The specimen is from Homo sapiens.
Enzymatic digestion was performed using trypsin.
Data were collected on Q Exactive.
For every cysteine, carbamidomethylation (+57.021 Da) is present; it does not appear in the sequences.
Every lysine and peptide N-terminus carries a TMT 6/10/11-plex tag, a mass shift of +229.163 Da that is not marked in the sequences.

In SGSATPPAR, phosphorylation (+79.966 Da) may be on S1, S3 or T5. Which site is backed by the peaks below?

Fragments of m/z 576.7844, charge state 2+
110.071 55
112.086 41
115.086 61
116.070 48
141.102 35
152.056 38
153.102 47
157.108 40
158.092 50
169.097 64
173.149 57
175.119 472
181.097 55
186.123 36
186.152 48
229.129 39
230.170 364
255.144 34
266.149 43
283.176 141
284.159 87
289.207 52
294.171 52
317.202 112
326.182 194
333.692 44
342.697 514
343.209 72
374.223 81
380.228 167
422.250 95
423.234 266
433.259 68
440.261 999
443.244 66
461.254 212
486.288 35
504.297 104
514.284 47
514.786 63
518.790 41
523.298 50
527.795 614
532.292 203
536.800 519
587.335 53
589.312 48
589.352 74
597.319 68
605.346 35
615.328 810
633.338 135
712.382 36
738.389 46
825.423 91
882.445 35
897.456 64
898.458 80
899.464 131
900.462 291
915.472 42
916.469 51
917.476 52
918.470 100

Agreement with b(3) at 461.254 and b(4) at 532.292 is found for T5 but not for S3. Localization to T5 is in line with b(1) at 317.202, b(3) at 461.254 and b(4) at 532.292; localization to S1 is not. Modification site T5, peptide SGSAT[Phospho]PPAR.

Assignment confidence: 0.99
Matched peaks: [(112.086, "immonium R-NH3"), (141.102, "internal PA-CO"), (157.108, "y(1)-H2O"), (158.092, "y(1)-NH3"), (169.097, "internal PA"), (175.119, "y(1)"), (229.129, "y(2)-NH3"), (230.170, "whole tag"), (266.149, "internal PPA"), (289.207, "a(1)"), (317.202, "b(1)"), (326.182, "y(3)-NH3"), (343.209, "y(3)"), (374.223, "b(2)"), (422.250, "y(4)-H2O"), (423.234, "y(4)-NH3"), (433.259, "a(3)"), (440.261, "y(4)"), (443.244, "b(3)-H2O"), (461.254, "b(3)"), (504.297, "a(4)"), (514.284, "b(4)-H2O"), (523.298, "y(5)-H3PO4"), (527.795, "precursor-H3PO4(2+)"), (532.292, "b(4)"), (615.328, "b(5)-H3PO4"), (712.382, "b(6)-H3PO4"), (738.389, "y(8)-H3PO4")]